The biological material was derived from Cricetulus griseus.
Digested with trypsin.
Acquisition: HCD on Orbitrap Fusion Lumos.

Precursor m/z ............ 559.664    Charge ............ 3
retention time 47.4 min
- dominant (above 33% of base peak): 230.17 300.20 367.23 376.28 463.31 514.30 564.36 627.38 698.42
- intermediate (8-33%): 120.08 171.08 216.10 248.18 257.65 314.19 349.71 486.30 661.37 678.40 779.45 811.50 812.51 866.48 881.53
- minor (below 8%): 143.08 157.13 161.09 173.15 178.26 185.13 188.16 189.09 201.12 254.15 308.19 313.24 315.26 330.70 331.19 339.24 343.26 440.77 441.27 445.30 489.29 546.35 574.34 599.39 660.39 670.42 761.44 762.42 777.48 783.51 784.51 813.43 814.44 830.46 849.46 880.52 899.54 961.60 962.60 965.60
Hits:
  [TMT6plex]-HFIALSTNTSK[TMT6plex] [very high]
Elemental formula: C70[13C]8H127N17[15N]2O21 | Monoisotopic mass: 1675.9663 Da | Backbone bonds with an ion: 10 of 10 | From protein: Glucose-6-phosphate isomerase (GPI, P50309) | Organism: Cricetulus griseus | Measured neutral mass: 1675.970 Da | Residues whose order the peaks leave open: none
Ions assigned: imm(F) at 120.08 | internal-IA-CO at 157.13 | internal-ST-CO at 161.09 | internal-ST-H2O at 171.08 | internal-IA at 185.13 | internal-ST at 189.09 | internal-LS at 201.12 | internal-TN at 216.10 | whole tag at 230.17 | b2++ at 257.65 | b3++ at 314.19 | y4-H2O++ at 330.70 | y4-NH3++ at 331.19 | a1 at 339.24 | b4++ at 349.71 | b1 at 367.23 | y1 at 376.28 | b6-H2O++ at 440.77 | y2-H2O at 445.30 | y2 at 463.31 | a2 at 486.30 | b2 at 514.30 | y3-H2O at 546.35 | y3 at 564.36 | a3 at 599.39 | b3 at 627.38 | y4-H2O at 660.39 | y4-NH3 at 661.37 | a4 at 670.42 | y4 at 678.40 | b4 at 698.42 | y5-H2O at 761.44 | y5-NH3 at 762.42 | y5 at 779.45 | a5 at 783.51 | b5 at 811.50 | y6-NH3 at 849.46 | y6 at 866.48 | b6-H2O at 880.52